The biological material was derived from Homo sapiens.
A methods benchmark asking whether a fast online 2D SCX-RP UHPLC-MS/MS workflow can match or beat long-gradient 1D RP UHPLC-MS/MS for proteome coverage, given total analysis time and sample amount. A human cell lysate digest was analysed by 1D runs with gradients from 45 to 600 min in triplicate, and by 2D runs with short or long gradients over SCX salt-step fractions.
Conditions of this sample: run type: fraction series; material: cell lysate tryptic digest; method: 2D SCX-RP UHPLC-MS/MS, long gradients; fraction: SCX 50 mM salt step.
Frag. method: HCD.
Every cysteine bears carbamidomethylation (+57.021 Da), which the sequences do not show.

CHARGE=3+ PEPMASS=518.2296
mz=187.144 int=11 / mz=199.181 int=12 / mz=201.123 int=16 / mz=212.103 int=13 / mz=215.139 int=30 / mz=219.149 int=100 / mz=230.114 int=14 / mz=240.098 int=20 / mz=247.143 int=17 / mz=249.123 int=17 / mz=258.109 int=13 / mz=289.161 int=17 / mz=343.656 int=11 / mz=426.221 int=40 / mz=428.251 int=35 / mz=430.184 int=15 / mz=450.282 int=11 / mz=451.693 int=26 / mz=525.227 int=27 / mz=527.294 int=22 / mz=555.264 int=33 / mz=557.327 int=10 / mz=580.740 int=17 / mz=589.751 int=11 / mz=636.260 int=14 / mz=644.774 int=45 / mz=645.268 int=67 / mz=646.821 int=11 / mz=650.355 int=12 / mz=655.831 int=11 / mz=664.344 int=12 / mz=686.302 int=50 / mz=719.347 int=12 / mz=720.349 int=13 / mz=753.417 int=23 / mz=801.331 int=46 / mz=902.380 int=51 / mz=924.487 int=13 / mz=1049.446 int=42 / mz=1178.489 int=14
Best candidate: FVQQ[+0.9840]FTDMEHNR (good)
Modified residues: deamidation on Q4 | Precursor error: -6.9 ppm | Explained intensity: 68% | Bond coverage: 9 of 11 | Source protein: Fatty acid synthase (FASN, P49327) | Position in protein: 2371-2382 | Order taken from the database: F1-V2, N11-R12
Peak annotations:
- a2, 219.15
- int. QQ[+0.9840]-CO, 230.11
- b2, 247.14
- int. FT, 249.12
- int. QQ[+0.9840], 258.11
- y2, 289.16
- y5++, 343.66
- y3, 426.22
- y7++, 451.69
- y8++, 525.23
- y4, 555.26
- y9-H2O++, 580.74
- y9++, 589.75
- y10-H2O++, 644.77
- y10-NH3++, 645.27
- y5, 686.30
- y6, 801.33
- y7, 902.38
- y8, 1049.45
- y9, 1178.49